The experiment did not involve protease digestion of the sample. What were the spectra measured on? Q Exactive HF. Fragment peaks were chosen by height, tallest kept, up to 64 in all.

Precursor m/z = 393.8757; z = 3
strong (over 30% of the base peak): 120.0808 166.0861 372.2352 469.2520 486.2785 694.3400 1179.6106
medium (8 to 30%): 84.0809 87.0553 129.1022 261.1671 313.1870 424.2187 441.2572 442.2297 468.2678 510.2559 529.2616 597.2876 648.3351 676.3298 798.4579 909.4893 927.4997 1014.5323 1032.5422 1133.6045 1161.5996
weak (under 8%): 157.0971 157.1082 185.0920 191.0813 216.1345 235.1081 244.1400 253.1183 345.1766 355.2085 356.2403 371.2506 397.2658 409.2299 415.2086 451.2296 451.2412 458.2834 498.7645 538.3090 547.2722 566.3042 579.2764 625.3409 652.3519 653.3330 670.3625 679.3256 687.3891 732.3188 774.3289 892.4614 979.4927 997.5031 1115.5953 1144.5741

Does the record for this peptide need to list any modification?
No, there is none to report.

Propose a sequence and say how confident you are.
* RSKNPSKESF, 99%

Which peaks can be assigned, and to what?
  84.0809 immonium K-NH3
  87.0553 immonium N
  120.0808 immonium F
  157.0971 int. PS-CO
  166.0861 y_1
  185.0920 int. PS
  216.1345 int. SK
  235.1081 y_2-H2O
  244.1400 b_2
  253.1183 y_2
  313.1870 int. PSK
  345.1766 int. SKE
  355.2085 b_3-NH3
  372.2352 b_3
  442.2297 int. PSKE
  458.2834 a_4
  468.2678 b_4-H2O
  469.2520 b_4-NH3
  486.2785 b_4
  498.7645 b_9-H2O++
  510.2559 y_4
  529.2616 int. PSKES
  566.3042 b_5-NH3
  579.2764 y_5-H2O
  597.2876 y_5
  652.3519 b_6-H2O
  653.3330 b_6-NH3
  670.3625 b_6
  676.3298 y_6-H2O
  694.3400 y_6
  798.4579 b_7
  909.4893 b_8-H2O
  927.4997 b_8
  997.5031 b_9-NH3
  1014.5323 b_9
  1179.6106 parent